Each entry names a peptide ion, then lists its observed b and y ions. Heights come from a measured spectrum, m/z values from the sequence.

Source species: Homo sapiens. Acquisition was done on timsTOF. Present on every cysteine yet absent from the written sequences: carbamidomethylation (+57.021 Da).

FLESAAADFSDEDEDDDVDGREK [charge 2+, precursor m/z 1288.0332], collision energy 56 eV
(489.278,91) y4
(619.309,75) b6
(703.373,40) y6
(818.400,49) y7
(933.427,43) y8
(1421.566,66) y12
(1623.625,100) y14

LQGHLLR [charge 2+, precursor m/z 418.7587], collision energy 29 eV
(288.203,40) y2
(299.171,45) b3
(401.287,33) y3
(538.346,38) y4
(595.367,59) y5
(723.426,100) y6

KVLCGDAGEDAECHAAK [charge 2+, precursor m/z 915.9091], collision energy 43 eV
(341.255,72) b3
(426.246,69) y4
(586.277,100) y5
(673.334,45) b6
(744.371,22) b7
(786.356,46) y7
(901.383,12) y8
(1030.426,87) y9
(1045.462,74) b10
(1158.484,37) y11
(1245.542,70) b12
(1330.533,39) y13

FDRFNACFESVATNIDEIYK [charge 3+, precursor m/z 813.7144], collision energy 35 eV
(376.180,50) b6++
(419.204,21) b3
(529.729,44) b8++
(566.272,33) b4
(583.309,100) y10++
(594.251,79) b9++
(637.767,61) b10++
(667.330,44) y5
(680.315,48) b5
(751.352,56) b6
(780.414,35) y6
(880.414,16) y15++
(894.457,35) y7
(911.383,56) b7
(995.504,36) y8
(1058.451,34) b8
(1066.542,41) y9
(1165.610,37) y10
(1187.494,15) b9

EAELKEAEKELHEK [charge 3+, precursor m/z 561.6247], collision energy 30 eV
(413.214,41) y3
(526.298,43) y4
(620.830,100) y10++
(655.341,6) y5
(677.372,56) y11++
(700.351,14) b6
(704.359,37) b12++
(741.894,54) y12++
(768.881,50) b13++
(771.388,89) b7
(777.412,59) y13++
(783.436,61) y6
(983.516,57) y8

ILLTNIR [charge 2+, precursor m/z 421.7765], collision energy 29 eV
(288.203,8) y2
(402.246,10) y3
(503.294,20) y4
(555.350,8) b5
(616.378,100) y5
(729.462,57) y6

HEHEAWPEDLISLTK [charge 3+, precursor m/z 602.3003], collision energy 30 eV
(508.287,100) y9++
(533.210,84) b4
(604.247,100) b5
(790.327,85) b6
(918.514,93) y8
(1015.567,56) y9
(1016.422,18) b8

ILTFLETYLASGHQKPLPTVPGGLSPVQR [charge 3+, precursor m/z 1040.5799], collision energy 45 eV
(328.223,56) b3
(402.246,54) y3
(475.292,74) b4
(588.376,38) b5
(604.343,67) y12++
(699.415,54) y6
(717.418,45) b6
(756.436,68) y7
(773.459,55) y15++
(813.458,36) y8
(818.466,10) b7
(910.510,20) y9
(934.529,70) y18++
(957.030,100) b17++
(978.045,59) y19++
(1009.579,8) y10
(1013.563,89) y20++
(1070.105,72) y21++
(1094.613,45) b9
(1105.615,74) b20++
(1151.637,52) y22++
(1165.650,33) b10
(1207.679,42) y12
(1266.682,74) y24++
(1323.224,56) y25++
(1417.816,53) y14
(1673.970,27) y16

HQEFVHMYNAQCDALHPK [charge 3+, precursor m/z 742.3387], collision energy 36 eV
(389.685,74) b6++
(455.205,100) b7++
(565.346,17) y5
(593.759,23) b9++
(629.277,51) b10++
(641.304,43) b5
(680.373,37) y6
(693.306,83) b11++
(830.835,68) b13++
(840.403,38) y7
(968.462,65) y8
(980.446,49) y16++
(1039.499,64) y9
(1316.605,36) y11

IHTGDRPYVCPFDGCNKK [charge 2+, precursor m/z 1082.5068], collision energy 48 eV
(549.281,16) y4
(606.303,47) y5
(680.347,33) b6
(721.330,72) y6
(868.398,27) y7
(965.451,100) y8
(1224.550,8) y10

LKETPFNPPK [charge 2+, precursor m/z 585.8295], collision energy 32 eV
(244.166,100) y2
(341.218,86) y3
(371.229,48) b3
(455.261,22) y4
(699.382,36) y6
(716.398,31) b6
(800.430,82) y7
(830.441,45) b7
(929.473,36) y8

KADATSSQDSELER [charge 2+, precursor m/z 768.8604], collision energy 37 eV
(417.246,100) y3
(487.251,49) b5
(546.288,16) y4
(574.283,34) b6
(633.320,57) y5
(661.315,43) b7
(748.347,21) y6
(789.374,16) b8
(904.401,8) b9
(963.438,43) y8
(1050.470,26) y9
(1151.517,16) y10
(1222.555,29) y11
(1337.582,39) y12
(1408.619,51) y13

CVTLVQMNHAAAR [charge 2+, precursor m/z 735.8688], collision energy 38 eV
(260.106,63) b2
(361.154,100) b3
(388.230,64) y4
(474.238,51) b4
(525.289,16) y5
(573.307,36) b5
(639.332,69) y6
(701.365,32) b6
(770.373,86) y7
(832.406,40) b7
(898.431,43) y8
(997.500,57) y9
(1110.584,47) y10
(1154.545,17) b10
(1211.631,16) y11

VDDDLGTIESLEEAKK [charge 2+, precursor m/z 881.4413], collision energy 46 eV
(275.208,73) y2
(330.130,60) b3
(445.157,100) b4
(475.287,70) y4
(604.330,36) y5
(615.262,68) b6
(716.310,36) b7
(804.446,39) y7
(933.489,51) y8
(958.436,52) b9
(1046.573,34) y9
(1204.642,74) y11
(1317.726,28) y12